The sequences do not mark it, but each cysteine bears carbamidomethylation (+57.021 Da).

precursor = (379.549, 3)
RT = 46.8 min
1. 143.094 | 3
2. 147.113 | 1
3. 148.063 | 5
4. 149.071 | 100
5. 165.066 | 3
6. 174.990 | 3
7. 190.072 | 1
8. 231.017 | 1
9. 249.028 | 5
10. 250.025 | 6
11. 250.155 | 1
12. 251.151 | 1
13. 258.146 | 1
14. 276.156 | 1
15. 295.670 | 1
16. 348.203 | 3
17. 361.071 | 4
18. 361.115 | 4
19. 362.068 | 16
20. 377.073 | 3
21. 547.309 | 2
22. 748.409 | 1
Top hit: PLHLEASLEK (prob. 0.90)
Matched intensity: 6% | Bonds covered: 4 of 9 | Residues the ladder does not order: P1-H3, L4-E5, A6-L8
Peaks accounted for: {"147.113": "y1", "258.146": "y2-H2O", "276.156": "y2", "295.670": "b5^2", "348.203": "b3", "547.309": "y5"}

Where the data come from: Taxonomy: Danio rerio. Conditions of this sample: material: photoreceptor outer segments (retina); genotype: bbs1 knockout; time: adult, 5 months; extract: sucrose gradient enriched outer segments. The peptides come from proteins digested with trypsin. The peptide ions were fragmented by HCD; the mass spectrometer was Q Exactive HF.